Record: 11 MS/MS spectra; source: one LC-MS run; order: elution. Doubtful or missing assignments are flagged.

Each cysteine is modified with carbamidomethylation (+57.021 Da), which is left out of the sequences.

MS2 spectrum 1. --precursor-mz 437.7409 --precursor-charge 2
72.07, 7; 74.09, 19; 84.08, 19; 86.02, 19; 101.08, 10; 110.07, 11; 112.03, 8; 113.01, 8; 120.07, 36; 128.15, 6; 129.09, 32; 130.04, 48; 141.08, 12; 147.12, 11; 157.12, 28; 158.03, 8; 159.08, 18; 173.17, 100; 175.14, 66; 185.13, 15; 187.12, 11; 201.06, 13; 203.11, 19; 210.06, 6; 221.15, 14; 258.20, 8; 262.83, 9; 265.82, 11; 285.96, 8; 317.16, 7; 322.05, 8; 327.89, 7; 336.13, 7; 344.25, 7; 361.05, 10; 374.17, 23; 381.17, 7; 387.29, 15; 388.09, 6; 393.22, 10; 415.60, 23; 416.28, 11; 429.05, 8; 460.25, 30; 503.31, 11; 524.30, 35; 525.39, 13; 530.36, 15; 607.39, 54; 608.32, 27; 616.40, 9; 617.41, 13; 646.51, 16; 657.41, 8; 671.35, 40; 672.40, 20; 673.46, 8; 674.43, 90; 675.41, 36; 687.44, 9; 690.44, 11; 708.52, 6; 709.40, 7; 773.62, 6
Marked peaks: 173.17 = a2, 674.43 = y8, 175.14 = y1, 675.41 = y8 M+1, 157.12 = y1-H2O, 74.09 = a1, 387.29 = y9 2+, 201.06 = b2, 617.41 = y7, 503.31 = y5, 361.05 = y3, 429.05 = prec-H2O 2+, 258.20 = b3, 657.41 = y8-NH3, 72.07 = Imm-V, 773.62 = y9
Rank 1: TVGGGAASVR
Assignment confidence: probable, 90%
Calculated monoisotopic mass: 873.4668 Da
Residues whose order the peaks leave open: S8-V9

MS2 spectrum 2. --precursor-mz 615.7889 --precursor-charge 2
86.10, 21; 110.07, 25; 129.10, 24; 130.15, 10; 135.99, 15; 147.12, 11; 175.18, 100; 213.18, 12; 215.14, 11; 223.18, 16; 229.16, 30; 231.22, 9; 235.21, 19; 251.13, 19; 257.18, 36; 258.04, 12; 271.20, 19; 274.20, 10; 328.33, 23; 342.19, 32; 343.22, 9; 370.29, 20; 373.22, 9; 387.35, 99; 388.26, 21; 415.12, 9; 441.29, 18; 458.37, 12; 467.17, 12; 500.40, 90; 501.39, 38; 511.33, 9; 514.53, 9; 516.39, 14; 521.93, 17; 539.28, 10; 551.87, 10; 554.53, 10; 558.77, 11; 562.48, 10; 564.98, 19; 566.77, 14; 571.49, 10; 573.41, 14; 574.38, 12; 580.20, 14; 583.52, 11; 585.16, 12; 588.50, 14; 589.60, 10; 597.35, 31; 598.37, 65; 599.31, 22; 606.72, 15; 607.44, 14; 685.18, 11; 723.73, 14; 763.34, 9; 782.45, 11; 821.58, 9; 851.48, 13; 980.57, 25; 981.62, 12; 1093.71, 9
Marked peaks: no ion series assigned
Rank 1: no confident match

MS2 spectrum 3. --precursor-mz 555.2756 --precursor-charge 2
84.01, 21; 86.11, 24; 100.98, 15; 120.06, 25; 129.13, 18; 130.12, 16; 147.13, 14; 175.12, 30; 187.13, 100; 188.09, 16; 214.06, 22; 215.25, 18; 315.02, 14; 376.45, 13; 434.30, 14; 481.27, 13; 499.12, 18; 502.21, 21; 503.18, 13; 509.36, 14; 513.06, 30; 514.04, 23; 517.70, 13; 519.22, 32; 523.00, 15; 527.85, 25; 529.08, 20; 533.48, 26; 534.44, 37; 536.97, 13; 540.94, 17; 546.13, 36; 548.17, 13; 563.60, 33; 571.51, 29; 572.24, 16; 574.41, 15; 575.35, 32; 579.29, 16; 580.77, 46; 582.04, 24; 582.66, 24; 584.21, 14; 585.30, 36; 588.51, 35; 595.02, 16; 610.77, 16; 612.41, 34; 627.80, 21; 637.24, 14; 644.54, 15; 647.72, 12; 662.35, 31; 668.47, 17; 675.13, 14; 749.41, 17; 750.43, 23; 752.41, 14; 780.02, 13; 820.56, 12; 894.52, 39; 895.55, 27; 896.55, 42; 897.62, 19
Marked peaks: 896.55 = y7, 546.13 = prec-H2O 2+, 563.60 = y4, 662.35 = y5, 175.12 = y1, 120.06 = Imm-F, 214.06 = b2, 897.62 = y7 M+1, 749.41 = y6, 434.30 = y3
Rank 1: VNFSVEQMR
Assignment confidence: favoured, 80%

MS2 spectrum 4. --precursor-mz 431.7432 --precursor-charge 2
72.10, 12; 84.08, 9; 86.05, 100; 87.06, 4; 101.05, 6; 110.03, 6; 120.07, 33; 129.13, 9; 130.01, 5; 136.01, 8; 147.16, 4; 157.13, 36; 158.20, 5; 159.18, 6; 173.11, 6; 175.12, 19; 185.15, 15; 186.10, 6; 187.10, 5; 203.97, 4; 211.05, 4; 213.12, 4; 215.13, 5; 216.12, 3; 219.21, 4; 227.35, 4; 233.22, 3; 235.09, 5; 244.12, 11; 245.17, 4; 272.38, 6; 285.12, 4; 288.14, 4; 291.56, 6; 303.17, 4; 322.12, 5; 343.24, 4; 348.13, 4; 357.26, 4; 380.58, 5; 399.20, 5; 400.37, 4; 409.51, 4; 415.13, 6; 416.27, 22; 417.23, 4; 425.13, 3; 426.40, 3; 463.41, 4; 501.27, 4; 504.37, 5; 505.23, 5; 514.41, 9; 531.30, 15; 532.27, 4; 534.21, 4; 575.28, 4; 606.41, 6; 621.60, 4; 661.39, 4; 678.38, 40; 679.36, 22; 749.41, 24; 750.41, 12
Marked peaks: no ion series assigned
Rank 1: none found

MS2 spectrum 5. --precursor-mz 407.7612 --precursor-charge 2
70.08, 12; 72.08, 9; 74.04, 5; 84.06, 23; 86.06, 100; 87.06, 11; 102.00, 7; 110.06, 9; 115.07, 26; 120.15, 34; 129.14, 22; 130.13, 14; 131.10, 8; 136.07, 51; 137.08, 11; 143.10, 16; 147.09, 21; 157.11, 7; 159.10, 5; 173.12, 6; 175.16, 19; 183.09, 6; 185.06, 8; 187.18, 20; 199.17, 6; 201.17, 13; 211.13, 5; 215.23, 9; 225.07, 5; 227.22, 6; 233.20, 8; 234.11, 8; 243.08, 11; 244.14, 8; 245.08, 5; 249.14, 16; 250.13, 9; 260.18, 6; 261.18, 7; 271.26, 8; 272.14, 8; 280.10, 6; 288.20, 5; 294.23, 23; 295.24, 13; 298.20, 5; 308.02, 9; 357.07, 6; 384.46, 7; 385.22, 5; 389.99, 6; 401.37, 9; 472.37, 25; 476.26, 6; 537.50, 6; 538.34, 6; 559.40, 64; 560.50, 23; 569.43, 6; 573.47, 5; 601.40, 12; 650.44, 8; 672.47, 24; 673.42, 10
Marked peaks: 86.06 = Imm-L/I, 559.40 = y5, 115.07 = a2, 472.37 = y4, 672.47 = y6, 560.50 = y5 M+1, 175.16 = y1, 143.10 = b2, 673.42 = y6 M+1, 401.37 = y3, 157.11 = y1-H2O, 288.20 = y2
Rank 1: AALSALLR
Assignment confidence: probable, 95%
Calculated monoisotopic mass: 813.5072 Da
Residues whose order the peaks leave open: none

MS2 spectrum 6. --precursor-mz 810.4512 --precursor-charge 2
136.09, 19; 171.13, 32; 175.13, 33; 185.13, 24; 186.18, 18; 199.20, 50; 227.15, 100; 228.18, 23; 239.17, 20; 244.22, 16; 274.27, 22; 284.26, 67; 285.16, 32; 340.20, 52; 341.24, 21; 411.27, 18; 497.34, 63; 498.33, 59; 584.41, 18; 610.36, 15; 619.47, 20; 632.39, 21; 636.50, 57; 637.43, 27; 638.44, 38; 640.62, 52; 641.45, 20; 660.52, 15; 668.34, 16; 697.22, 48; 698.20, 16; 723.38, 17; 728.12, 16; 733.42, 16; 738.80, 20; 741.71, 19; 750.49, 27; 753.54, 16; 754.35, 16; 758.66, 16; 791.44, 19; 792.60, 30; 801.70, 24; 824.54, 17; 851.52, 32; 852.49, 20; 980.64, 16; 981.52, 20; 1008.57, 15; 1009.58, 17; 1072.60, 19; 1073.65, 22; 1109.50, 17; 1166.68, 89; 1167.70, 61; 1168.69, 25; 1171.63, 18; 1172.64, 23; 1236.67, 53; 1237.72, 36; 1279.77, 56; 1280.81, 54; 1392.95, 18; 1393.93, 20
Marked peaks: no ion series assigned
Rank 1: no confident match

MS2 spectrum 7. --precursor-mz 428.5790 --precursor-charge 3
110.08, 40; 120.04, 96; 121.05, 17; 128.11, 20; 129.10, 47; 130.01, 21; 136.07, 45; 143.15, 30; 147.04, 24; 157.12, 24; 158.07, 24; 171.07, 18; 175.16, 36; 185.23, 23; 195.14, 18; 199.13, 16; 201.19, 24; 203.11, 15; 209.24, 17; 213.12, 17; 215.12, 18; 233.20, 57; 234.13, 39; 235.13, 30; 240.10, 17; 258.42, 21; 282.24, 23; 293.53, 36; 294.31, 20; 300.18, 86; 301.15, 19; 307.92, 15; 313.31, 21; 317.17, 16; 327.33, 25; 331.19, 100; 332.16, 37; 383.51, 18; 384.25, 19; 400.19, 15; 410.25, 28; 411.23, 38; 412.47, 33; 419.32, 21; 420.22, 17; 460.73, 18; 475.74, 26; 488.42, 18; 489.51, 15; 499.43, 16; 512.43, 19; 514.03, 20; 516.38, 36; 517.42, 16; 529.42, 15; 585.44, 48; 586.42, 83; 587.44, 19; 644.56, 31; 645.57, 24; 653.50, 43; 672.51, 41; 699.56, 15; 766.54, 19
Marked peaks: no ion series assigned
Rank 1: not identified

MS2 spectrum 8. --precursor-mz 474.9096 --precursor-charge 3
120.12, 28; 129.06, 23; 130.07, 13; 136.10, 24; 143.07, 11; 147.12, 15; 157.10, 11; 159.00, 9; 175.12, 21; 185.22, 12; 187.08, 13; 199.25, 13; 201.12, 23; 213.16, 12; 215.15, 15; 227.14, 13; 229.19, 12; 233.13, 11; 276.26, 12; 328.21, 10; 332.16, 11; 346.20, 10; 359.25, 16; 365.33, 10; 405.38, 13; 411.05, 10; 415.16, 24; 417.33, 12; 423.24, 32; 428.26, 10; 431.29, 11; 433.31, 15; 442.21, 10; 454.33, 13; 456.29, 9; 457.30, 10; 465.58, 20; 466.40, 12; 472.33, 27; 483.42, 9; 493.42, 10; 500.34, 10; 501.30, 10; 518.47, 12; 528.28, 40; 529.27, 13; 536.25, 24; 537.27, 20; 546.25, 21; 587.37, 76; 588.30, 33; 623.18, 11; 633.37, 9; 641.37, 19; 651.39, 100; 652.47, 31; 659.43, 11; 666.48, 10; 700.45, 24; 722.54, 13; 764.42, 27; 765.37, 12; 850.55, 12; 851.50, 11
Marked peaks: no ion series assigned
Rank 1: unknown

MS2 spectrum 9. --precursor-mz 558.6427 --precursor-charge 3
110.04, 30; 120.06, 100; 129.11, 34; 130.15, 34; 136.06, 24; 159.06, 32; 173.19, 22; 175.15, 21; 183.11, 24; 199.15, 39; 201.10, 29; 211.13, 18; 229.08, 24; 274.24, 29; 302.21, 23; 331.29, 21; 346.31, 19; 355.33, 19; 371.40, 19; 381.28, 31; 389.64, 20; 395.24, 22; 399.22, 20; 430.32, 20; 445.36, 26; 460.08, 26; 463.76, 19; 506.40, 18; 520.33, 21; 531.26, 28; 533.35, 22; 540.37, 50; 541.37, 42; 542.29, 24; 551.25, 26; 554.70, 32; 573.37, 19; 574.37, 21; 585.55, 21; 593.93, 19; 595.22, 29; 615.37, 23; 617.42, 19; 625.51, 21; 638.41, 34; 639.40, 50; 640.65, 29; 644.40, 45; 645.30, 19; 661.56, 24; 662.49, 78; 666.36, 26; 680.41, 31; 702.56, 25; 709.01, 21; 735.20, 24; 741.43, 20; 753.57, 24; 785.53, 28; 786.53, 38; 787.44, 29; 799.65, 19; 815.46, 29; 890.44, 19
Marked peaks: no ion series assigned
Rank 1: not identified

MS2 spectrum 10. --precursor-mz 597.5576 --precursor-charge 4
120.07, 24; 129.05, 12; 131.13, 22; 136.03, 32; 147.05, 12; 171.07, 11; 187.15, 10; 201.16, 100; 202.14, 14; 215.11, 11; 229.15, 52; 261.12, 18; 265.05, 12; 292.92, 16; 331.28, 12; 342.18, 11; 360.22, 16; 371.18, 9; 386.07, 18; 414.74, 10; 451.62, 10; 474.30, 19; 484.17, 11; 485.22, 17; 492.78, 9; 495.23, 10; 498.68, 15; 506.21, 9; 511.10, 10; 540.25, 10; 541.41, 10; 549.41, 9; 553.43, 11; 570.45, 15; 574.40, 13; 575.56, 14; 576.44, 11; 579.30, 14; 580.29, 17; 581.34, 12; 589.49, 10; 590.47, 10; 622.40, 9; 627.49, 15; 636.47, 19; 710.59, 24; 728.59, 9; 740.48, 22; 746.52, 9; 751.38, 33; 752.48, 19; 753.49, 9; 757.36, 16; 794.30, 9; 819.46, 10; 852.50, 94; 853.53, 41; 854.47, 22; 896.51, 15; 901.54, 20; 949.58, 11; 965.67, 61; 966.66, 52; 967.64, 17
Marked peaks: no ion series assigned
Rank 1: unknown

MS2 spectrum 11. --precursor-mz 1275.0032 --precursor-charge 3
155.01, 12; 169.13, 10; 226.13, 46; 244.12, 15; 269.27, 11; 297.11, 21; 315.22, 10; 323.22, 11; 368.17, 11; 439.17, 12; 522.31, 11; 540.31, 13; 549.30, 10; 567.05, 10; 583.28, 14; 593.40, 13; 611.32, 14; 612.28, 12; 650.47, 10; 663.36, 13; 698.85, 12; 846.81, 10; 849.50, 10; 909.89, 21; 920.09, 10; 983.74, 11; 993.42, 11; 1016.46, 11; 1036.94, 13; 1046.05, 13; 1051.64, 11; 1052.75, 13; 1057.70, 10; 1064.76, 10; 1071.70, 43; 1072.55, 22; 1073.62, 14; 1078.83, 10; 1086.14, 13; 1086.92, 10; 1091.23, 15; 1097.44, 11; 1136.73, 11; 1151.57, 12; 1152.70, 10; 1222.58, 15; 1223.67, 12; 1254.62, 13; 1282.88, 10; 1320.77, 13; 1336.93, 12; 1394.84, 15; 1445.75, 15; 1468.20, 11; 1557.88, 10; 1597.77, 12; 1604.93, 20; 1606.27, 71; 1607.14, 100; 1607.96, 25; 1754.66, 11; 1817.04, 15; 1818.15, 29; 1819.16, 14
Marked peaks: no ion series assigned
Rank 1: none found

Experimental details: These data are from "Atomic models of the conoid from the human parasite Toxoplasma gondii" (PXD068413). This one is from Toxoplasma gondii. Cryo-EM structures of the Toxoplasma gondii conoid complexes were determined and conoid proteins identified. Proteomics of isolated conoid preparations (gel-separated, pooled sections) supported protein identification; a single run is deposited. The proteins underwent trypsin digestion. What were the spectra measured on? Orbitrap Eclipse. Expect fragment mass errors of up to 0.5 m/z.